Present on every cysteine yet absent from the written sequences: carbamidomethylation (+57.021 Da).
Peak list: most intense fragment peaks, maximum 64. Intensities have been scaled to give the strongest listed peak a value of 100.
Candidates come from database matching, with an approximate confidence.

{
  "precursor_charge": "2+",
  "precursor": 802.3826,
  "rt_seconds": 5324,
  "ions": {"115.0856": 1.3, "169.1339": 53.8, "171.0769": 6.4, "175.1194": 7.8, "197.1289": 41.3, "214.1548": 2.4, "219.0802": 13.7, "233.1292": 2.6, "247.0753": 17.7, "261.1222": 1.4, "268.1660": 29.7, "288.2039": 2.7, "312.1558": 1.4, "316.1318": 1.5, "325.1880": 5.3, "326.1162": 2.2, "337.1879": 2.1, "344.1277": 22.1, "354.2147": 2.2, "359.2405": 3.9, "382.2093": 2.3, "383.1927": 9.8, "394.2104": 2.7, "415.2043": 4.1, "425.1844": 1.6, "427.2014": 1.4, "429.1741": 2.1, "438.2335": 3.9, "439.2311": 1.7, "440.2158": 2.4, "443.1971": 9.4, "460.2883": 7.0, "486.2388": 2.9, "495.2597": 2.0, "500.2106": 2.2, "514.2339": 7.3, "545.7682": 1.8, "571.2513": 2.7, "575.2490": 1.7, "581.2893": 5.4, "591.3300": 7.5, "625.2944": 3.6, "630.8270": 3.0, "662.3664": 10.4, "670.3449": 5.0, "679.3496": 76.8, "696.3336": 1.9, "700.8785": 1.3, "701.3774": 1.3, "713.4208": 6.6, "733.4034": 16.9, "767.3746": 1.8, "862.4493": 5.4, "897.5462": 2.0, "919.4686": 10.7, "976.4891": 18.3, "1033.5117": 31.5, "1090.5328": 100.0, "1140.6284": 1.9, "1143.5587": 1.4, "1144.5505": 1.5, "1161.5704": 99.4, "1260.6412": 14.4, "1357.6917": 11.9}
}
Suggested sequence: DMPVAGGGGEAAMTALR
How sure: high
Modifications: none
Calculated monoisotopic mass: 1602.7494 Da
Cleavages seen: 15 of 16
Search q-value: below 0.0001
Measured neutral mass: 1602.751 Da
Residues whose order the peaks leave open: D1-M2
Explained peaks:
  169.1339 int. PV-CO
  175.1194 y1
  197.1289 int. PV
  219.0802 a2
  247.0753 b2
  268.1660 int. PVA
  288.2039 y2
  316.1318 a3
  325.1880 int. PVAG
  326.1162 b3-H2O
  344.1277 b3
  359.2405 y3
  382.2093 int. PVAGG
  415.2043 a4
  425.1844 b4-H2O
  439.2311 int. PVAGGG
  443.1971 b4
  460.2883 y4
  486.2388 a5
  514.2339 b5
  545.7682 y12^2
  571.2513 b6
  581.2893 y13^2
  591.3300 y5
  630.8270 y14^2
  662.3664 y6
  670.3449 y15-H2O^2
  679.3496 y15^2
  733.4034 y7
  862.4493 y8
  919.4686 y9
  976.4891 y10
  1033.5117 y11
  1090.5328 y12
  1143.5587 y13-H2O
  1144.5505 y13-NH3
  1161.5704 y13
  1260.6412 y14
  1357.6917 y15

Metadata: For digestion, trypsin was used. MS instrument: Q Exactive.